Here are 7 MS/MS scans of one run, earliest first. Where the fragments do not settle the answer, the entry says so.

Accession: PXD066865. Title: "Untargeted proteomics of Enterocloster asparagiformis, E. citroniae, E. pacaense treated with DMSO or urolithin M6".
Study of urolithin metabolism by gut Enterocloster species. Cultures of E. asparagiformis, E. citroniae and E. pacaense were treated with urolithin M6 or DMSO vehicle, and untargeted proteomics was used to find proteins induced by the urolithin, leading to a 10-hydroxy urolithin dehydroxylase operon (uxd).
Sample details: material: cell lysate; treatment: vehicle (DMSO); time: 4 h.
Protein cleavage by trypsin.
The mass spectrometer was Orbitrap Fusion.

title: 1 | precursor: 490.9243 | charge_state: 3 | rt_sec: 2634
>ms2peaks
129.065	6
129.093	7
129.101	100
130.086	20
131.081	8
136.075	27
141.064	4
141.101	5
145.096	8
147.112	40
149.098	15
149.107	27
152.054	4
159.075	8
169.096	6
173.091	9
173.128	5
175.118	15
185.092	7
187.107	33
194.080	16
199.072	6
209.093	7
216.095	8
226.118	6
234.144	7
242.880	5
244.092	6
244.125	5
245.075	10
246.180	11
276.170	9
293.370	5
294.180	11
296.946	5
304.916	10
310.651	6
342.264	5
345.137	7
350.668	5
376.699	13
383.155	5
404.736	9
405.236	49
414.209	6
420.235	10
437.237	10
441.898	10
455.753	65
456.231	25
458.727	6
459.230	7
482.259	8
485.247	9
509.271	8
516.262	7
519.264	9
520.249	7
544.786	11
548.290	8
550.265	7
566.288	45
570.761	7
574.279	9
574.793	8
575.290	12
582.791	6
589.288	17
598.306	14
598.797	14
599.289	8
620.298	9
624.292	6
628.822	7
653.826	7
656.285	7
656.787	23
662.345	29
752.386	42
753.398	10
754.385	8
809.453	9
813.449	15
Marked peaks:
y1 147.112
y2 294.180
y4 509.271
y5 566.288
y6 752.386
y6²⁺ 376.699
y10²⁺ 598.306
y11²⁺ 662.345
y11³⁺ 441.898
b2 276.170
b4 519.264
b5 620.298
b5²⁺ 310.651
b10²⁺ 589.288
y1-H2O 129.101
y1-NH3 130.086
y5-H2O 548.290
b9-H2O²⁺ 516.262
b11-H2O²⁺ 653.826
p-NH3³⁺ 485.247
internal ENT 345.137
What it could be:
* FKENTVK(+58.01)GSQFK [0.75]
* something else [0.25]

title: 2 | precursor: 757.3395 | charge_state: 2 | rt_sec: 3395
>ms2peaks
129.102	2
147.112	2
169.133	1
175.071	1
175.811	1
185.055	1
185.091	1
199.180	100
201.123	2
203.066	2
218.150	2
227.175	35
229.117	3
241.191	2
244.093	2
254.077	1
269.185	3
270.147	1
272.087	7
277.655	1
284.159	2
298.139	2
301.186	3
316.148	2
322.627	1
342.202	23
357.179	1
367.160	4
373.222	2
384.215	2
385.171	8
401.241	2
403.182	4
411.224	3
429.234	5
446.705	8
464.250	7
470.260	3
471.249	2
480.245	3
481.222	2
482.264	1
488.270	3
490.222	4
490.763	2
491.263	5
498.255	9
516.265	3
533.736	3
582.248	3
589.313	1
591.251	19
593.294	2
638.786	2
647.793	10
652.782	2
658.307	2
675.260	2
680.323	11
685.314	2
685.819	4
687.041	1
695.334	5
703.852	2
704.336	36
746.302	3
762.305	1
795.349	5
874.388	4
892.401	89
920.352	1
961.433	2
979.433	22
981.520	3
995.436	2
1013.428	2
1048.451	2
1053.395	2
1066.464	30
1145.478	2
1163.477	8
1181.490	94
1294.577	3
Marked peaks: none made
What it could be: unassigned

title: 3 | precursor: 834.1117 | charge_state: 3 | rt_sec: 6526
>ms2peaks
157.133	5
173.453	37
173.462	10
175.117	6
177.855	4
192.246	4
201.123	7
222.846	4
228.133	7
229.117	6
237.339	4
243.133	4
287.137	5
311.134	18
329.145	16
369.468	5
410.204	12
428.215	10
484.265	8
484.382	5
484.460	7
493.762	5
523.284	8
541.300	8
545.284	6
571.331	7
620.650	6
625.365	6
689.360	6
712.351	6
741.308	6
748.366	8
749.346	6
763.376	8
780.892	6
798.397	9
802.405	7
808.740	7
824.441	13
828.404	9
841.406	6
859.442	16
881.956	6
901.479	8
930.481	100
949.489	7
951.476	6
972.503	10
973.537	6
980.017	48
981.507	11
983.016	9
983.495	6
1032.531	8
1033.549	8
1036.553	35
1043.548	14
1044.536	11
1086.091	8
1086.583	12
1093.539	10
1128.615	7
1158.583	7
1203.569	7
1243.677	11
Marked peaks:
y1 175.117
y5 545.284
y7 802.405
y8 859.442
y9 972.503
y10 1043.548
y12 1243.677
y15²⁺ 824.441
y16²⁺ 881.956
y17²⁺ 930.481
y18²⁺ 980.017
y19²⁺ 1036.553
y20²⁺ 1086.091
b3 329.145
b4 428.215
b5 541.300
b3-H2O 311.134
b4-H2O 410.204
b5-H2O 523.284
internal LS 201.123
internal QV 228.133
y20²⁺ 13C 1086.583
What it could be:
* EAQVIVPDYQLSLAIGKEGQNAR via the M+1 peak [0.99]
Share of listed intensity explained: 54% | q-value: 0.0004 | Residues whose order the peaks leave open: E1-Q3, Y9-L11, S12-L13, K17-E18, G19-A22

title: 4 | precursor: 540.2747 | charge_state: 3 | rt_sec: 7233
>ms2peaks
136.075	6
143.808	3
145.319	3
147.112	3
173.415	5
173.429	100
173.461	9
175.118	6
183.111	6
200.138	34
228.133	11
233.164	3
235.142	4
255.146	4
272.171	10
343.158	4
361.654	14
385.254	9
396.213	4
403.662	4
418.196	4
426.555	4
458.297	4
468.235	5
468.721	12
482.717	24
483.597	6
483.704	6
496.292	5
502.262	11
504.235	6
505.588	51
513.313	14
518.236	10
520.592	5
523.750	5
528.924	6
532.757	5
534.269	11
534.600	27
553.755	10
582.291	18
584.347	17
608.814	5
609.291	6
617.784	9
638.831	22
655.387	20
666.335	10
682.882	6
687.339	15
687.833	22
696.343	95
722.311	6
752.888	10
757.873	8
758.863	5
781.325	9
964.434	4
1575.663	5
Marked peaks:
y1 175.118
y2 272.171
y3 385.254
y4 513.313
y5 584.347
y6 655.387
y9²⁺ 532.757
y10²⁺ 582.291
y11²⁺ 638.831
y12²⁺ 696.343
y13²⁺ 752.888
y13³⁺ 502.262
b2 228.133
b3 343.158
b6 722.311
b8 964.434
y2-NH3 255.146
y4-NH3 496.292
y9-H2O²⁺ 523.750
y12-H2O²⁺ 687.339
y12-NH3²⁺ 687.833
a2 200.138
p-H2O³⁺ 534.269
p-NH3³⁺ 534.600
What it could be:
* NLDIVELEAAQIPR with a calcium ion in place of two protons (+37.947 Da) (unlocalised) [0.65]
* NLDIVELEAAQLPR + a calcium ion in place of two protons (+37.947 Da) (site open) [0.20]
Mass alone cannot separate the I and L versions.

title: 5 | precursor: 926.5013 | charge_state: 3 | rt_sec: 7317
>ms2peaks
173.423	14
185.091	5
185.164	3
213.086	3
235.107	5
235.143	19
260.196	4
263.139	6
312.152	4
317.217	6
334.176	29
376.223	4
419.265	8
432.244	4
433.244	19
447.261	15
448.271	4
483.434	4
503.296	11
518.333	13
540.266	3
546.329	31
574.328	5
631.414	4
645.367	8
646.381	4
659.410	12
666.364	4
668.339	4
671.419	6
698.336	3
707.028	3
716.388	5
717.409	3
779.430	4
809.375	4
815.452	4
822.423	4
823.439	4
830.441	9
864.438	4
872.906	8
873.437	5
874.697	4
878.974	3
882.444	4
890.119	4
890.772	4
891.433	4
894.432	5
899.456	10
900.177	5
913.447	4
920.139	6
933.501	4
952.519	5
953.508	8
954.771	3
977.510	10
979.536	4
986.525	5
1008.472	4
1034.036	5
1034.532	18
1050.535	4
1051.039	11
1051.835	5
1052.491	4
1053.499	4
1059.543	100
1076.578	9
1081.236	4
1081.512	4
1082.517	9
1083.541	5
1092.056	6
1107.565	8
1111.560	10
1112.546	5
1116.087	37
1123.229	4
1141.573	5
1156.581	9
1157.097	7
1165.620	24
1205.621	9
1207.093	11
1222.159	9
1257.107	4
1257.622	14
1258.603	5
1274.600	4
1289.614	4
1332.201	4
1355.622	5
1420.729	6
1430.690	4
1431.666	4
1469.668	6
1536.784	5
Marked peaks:
y5 574.328
y6 645.367
y8 830.441
y9 977.510
y10 1076.578
y11 1205.621
y13 1420.729
y17²⁺ 953.508
y19²⁺ 1059.543
y20²⁺ 1116.087
y21²⁺ 1165.620
y22²⁺ 1222.159
y24²⁺ 1332.201
b3 334.176
b4 447.261
b5 546.329
b6 659.410
y15-H2O²⁺ 823.439
y19-H2O²⁺ 1050.535
y19-NH3²⁺ 1051.039
y20-NH3²⁺ 1107.565
y21-NH3²⁺ 1157.097
a4 419.265
a5 518.333
a6 631.414
internal PD-CO 185.091
internal PD 213.086
internal YLV 376.223
internal GYLV 433.244
internal PDELKD 698.336
What it could be:
* IGYLVIPDELKDSKEVFNAATIANR via the M+1 peak [0.99]
Share of listed intensity explained: 52% | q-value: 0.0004 | Residues whose order the peaks leave open: G2-Y3, P7-D8, E9-D12, S13-K14, N18-A19, T21-R25

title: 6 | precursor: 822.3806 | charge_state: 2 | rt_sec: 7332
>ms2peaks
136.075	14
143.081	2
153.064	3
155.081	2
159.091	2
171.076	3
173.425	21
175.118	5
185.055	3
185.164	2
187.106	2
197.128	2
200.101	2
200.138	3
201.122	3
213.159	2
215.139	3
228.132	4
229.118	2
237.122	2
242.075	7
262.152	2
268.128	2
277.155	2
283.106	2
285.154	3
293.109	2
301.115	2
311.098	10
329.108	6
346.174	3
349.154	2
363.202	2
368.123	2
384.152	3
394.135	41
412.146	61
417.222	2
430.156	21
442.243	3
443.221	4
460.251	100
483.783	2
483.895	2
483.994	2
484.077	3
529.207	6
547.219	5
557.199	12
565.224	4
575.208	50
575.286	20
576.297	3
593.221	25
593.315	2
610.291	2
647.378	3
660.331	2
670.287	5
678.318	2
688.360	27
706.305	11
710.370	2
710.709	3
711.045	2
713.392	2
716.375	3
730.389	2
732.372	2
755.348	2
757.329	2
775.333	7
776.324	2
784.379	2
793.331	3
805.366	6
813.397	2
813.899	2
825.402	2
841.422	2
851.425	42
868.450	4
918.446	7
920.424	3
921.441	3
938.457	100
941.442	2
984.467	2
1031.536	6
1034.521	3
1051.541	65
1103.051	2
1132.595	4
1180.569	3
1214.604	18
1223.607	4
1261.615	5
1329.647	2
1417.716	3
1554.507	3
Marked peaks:
y1 175.118
y2 262.152
y3 363.202
y4 460.251
y5 575.286
y6 688.360
y7 851.425
y8 938.457
y9 1051.541
y10 1214.604
b2 185.055
b3 242.075
b4 329.108
b5 430.156
b6 593.221
b7 706.305
b8 793.331
y3-NH3 346.174
y4-H2O 442.243
y4-NH3 443.221
y8-NH3 921.441
y9-NH3 1034.521
b4-H2O 311.098
b5-H2O 412.146
b6-H2O 575.208
b8-H2O 775.333
a4 301.115
a6 565.224
internal LS 201.122
internal ID 229.118
internal YL 277.155
imm. Y 136.075
What it could be:
* SN(-17.03)GSTYLSYIDPTSR [0.70]
* something else [0.30]

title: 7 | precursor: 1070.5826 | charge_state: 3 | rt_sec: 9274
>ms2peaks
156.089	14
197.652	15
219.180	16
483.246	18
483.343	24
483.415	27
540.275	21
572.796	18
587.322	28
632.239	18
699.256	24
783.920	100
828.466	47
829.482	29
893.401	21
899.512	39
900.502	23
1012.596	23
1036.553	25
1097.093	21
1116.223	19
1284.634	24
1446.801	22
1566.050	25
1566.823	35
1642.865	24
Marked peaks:
y6 587.322
y9 828.466
y10 899.512
y11 1012.596
y19 1566.823
y19²⁺ 783.920
y25²⁺ 1097.093
b13 1446.801
What it could be:
* TIEAFLEVLSSKQPVPGGGGASALAGALGNALGR via the M+1 peak [0.60]
* something else [0.40]